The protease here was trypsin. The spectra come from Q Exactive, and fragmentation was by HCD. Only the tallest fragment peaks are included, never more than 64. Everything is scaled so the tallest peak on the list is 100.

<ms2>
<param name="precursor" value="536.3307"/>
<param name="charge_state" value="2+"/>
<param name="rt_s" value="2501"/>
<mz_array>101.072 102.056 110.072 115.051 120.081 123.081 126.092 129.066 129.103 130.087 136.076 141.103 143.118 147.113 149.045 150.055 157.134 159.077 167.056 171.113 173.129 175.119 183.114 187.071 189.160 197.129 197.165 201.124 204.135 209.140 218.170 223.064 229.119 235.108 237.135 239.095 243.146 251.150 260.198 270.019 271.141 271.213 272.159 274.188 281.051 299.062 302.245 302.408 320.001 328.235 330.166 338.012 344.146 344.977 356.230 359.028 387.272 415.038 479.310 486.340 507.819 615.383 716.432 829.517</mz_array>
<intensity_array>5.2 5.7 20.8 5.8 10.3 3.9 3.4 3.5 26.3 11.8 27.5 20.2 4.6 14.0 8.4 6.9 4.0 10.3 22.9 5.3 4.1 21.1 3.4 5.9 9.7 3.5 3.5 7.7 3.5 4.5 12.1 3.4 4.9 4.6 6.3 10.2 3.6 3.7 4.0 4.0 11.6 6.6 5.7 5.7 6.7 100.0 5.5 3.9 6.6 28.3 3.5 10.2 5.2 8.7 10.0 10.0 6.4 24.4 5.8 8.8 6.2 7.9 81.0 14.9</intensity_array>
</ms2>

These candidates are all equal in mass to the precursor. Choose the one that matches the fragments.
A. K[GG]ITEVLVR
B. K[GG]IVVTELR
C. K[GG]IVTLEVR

Choose A, K[GG]ITEVLVR. Matched b and y fragment ions: 8 for A, 4 for B and 5 for C.

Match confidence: 0.99
Fragment matches: y6 = 716.43; a2 = 328.24; y1 = 175.12; y7 = 829.52; b2 = 356.23; y4 = 486.34; y5 = 615.38; y3 = 387.27; y2 = 274.19; imm(E) = 102.06; internal TEV = 330.17